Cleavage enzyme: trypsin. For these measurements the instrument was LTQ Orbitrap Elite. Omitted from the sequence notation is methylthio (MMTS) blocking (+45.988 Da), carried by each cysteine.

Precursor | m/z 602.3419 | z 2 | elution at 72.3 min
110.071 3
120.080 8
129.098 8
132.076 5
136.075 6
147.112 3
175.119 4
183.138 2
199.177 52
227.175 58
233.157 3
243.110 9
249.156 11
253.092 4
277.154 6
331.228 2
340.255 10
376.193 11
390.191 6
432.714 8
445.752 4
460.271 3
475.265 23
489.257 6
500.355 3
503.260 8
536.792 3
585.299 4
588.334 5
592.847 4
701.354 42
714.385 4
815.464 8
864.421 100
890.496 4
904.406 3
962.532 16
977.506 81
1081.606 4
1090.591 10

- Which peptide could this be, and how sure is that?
    LILVM(ox)ELSNR, 98%

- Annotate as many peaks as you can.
  y1 175.119
b2 227.175
b3 340.255
y3 376.193
y7^2 432.714
y8^2 489.257
y9-18^2 536.792
y6-64 701.354
y7 864.421
y8 977.506
y9 1090.591

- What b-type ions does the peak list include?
  b2 and b3.

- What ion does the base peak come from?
  The annotation at m/z 864.421 is y7, which stands for the last 7 residues (VMELSNR), charge 1+.

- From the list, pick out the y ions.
  y1, y3, y7, y8 and y9.

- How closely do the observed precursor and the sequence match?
  By calculation the m/z is 602.3419, which means an error of 0.0 ppm.